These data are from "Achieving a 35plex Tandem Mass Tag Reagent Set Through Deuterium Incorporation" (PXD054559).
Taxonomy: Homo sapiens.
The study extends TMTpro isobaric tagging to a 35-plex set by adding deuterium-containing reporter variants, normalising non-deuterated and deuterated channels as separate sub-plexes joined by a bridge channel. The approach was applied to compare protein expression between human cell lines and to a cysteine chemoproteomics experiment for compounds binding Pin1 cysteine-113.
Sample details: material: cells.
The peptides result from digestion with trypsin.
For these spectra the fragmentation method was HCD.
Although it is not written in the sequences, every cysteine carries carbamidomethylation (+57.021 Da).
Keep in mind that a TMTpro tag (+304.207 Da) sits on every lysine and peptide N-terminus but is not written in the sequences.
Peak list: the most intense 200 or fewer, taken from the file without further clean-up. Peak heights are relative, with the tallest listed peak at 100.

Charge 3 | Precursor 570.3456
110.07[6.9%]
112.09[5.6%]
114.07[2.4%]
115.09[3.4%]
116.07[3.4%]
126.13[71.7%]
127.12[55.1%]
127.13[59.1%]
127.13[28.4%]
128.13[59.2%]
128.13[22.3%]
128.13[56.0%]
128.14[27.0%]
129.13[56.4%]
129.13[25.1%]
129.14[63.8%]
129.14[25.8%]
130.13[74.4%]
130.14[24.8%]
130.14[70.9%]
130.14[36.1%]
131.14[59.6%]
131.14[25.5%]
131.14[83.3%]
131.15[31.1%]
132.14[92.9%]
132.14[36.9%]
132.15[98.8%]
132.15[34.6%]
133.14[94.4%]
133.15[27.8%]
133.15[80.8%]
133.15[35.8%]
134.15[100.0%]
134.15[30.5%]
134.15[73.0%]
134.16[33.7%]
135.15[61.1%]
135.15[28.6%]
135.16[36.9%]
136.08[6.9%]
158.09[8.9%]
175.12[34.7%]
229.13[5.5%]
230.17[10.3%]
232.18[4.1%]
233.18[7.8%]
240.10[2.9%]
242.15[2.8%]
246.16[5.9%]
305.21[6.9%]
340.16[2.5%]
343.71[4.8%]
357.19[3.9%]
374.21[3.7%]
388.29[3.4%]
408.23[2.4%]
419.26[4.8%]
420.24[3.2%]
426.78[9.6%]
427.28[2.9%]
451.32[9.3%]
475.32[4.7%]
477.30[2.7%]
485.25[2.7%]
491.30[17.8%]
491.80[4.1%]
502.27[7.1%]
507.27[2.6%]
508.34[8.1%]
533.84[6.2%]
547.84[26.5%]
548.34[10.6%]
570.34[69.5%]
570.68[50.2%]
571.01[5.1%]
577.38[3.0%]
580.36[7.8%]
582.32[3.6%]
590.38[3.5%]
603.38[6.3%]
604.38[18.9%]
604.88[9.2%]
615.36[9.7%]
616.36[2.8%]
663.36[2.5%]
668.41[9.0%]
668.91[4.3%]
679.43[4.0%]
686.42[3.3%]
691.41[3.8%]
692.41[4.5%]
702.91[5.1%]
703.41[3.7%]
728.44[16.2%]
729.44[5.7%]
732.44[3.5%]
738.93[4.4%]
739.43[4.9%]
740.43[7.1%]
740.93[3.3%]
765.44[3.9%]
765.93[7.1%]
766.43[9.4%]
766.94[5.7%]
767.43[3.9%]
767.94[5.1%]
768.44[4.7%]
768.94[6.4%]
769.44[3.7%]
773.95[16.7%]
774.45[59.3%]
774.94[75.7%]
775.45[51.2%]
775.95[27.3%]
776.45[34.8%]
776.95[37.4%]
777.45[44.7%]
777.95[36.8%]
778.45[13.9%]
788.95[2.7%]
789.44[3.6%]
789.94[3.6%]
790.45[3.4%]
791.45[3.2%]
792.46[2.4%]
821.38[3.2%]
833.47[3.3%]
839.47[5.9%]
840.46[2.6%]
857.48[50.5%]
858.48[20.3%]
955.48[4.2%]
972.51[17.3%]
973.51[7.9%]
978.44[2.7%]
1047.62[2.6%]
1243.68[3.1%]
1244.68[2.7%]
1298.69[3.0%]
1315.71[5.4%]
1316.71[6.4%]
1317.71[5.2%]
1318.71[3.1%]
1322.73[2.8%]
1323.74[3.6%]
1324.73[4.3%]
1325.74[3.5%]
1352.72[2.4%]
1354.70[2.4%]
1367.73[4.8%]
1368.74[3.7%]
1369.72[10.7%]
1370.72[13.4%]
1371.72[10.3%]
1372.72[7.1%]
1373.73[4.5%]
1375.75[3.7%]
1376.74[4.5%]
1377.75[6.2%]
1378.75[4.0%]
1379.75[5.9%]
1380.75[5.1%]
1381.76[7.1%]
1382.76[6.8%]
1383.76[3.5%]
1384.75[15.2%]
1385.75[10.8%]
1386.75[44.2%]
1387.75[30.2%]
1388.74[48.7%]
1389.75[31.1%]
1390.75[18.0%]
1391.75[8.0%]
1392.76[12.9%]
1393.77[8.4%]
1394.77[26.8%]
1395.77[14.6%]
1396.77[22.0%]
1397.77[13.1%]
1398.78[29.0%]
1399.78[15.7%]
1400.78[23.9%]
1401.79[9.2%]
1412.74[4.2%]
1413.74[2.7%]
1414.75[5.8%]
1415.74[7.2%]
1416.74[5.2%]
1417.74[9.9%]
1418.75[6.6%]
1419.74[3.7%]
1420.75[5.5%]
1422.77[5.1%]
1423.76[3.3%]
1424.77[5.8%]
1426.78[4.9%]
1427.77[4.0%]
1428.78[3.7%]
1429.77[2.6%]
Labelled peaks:
imm(R-NH3): 112.09
reporter: 126.13
reporter: 127.12
reporter: 127.13
reporter: 127.13
reporter: 128.13
reporter: 128.13
reporter: 128.13
reporter: 128.14
reporter: 129.13
reporter: 129.13
reporter: 129.14
reporter: 129.14
reporter: 130.13
reporter: 130.14
reporter: 130.14
reporter: 130.14
reporter: 131.14
reporter: 131.14
reporter: 131.14
reporter: 131.15
reporter: 132.14
reporter: 132.14
reporter: 132.15
reporter: 132.15
reporter: 133.14
reporter: 133.15
reporter: 133.15
reporter: 133.15
reporter: 134.15
reporter: 134.15
reporter: 134.15
reporter: 134.16
reporter: 135.15
reporter: 135.15
reporter: 135.16
y1-NH3: 158.09
y1: 175.12
y2-NH3: 229.13
y2: 246.16
tag ion: 305.21
y3-NH3: 357.19
y3: 374.21
y7-H2O 2+: 420.24
b2 2+: 426.78
b2 2+ isotope: 427.28
y4-NH3: 485.25
b3 2+: 491.30
b3 2+ isotope: 491.80
y4: 502.27
b4 2+: 547.84
b4 2+ isotope: 548.34
precursor 3+: 570.34
precursor 3+ isotope: 570.68
precursor 3+ 2nd isotope: 571.01
b5 2+: 604.38
b5 2+ isotope: 604.88
y5: 615.36
y5 isotope: 616.36
b6 2+: 668.41
b6 2+ isotope: 668.91
y6: 728.44
y6 isotope: 729.44
b7 2+: 732.44
y7-H2O: 839.47
y7-NH3: 840.46
y7: 857.48
y7 isotope: 858.48
y8-NH3: 955.48
y8: 972.51
y8 isotope: 973.51
Proposed sequence: KDELLQQAR (firm, 99%)
Modifications: only the fixed ones
Mass error: +1.2 ppm
Bonds covered: 8 of 8
Protein: E3 ubiquitin-protein ligase AMFR (AMFR, Q9UKV5)
Species: Homo sapiens
Order taken from the database: none